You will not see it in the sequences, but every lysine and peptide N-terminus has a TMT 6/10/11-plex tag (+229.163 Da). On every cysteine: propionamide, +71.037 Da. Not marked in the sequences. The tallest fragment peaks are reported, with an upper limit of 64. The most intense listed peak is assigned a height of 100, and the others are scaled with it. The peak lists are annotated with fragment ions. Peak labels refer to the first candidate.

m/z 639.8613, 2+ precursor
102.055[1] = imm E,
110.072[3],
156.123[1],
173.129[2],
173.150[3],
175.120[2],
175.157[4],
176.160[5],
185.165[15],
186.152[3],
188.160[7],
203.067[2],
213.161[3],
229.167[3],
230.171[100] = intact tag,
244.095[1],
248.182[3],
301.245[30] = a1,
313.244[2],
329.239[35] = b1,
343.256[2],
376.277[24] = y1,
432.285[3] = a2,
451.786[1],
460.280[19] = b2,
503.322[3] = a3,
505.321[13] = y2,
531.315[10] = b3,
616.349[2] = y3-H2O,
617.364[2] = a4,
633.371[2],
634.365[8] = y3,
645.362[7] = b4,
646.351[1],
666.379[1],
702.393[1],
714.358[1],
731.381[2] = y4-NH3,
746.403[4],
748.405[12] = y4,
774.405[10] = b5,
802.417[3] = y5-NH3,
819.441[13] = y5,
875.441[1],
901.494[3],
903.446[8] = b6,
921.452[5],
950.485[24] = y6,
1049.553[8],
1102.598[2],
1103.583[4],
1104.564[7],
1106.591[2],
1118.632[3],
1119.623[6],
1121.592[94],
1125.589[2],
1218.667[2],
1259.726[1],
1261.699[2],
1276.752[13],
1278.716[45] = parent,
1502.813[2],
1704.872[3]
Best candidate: VMANEEK (secure, 99%)
Formula: C49[13C]8H97N11[15N]2O17S
Precursor mass error: +2.0 ppm
Intensity explained: 61%
Cleavages seen: 6 of 6
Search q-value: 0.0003
Source protein: Serine/threonine-protein kinase TAO1 (Taok1, Q5F2E8)
Location: 528-534
Organism: Mus musculus
Precursor neutral mass: 1277.708 Da

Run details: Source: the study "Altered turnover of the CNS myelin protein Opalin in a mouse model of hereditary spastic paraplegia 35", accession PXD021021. The analysed material came from Mus musculus. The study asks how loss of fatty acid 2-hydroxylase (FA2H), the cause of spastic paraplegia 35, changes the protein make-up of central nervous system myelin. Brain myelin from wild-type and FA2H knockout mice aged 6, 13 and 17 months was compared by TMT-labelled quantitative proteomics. Sample conditions: material: brain myelin; mixed conditions: wild type and FA2H knockout at 6, 13 and 17 months. The protein sample was treated with trypsin for digestion. The measurements were made on LTQ Orbitrap Velos. Where isotope peaks gave a fragment's charge, it was converted to its singly charged m/z.